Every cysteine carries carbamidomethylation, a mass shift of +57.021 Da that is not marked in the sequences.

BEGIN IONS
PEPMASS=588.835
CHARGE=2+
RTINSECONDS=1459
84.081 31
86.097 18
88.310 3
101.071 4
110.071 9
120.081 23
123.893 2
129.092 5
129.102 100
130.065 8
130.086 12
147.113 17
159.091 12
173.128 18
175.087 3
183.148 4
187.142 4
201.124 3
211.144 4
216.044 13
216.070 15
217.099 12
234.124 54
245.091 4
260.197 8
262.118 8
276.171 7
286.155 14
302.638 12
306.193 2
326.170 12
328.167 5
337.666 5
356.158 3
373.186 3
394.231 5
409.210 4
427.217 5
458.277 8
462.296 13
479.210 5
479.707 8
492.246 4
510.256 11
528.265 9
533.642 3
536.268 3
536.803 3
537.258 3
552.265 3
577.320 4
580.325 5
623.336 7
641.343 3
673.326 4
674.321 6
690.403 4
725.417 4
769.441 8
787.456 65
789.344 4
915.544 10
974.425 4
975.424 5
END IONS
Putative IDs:
- NFKPLDTTIK: near certain, 99%
PTMs: none
Calculated monoisotopic mass: 1175.6550 Da
Intensity explained: 66%
Protein match: Glucose-6-phosphate isomerase (PGI, A7LKP5)
Observed mass: 1175.655 Da
Peak labels:
- Imm-K-NH3, 84.081
- Imm-L/I, 86.097
- Imm-F, 120.081
- y1-H2O, 129.102
- y1-NH3, 130.086
- y1, 147.113
- internal PL-CO, 183.148
- internal PL, 211.144
- a2, 234.124
- b2-NH3, 245.091
- y2, 260.197
- b2, 262.118
- internal FK, 276.171
- internal PLD, 326.170
- b3-NH3, 373.186
- y7 2+, 394.231
- internal PLDT, 427.217
- y8 2+, 458.277
- y4, 462.296
- internal PLDTT, 528.265
- y5, 577.320
- p-NH3 2+, 580.325
- y6, 690.403
- y7-H2O, 769.441
- y7, 787.456
- y8, 915.544

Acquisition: The origin of the sample is Echinococcus multilocularis. Recorded for this sample: material: metacestode vesicle tissue; method: nanoLC C18, Q Exactive, data-dependent label-free. The protease used was trypsin. Tandem mass spectra were obtained by HCD.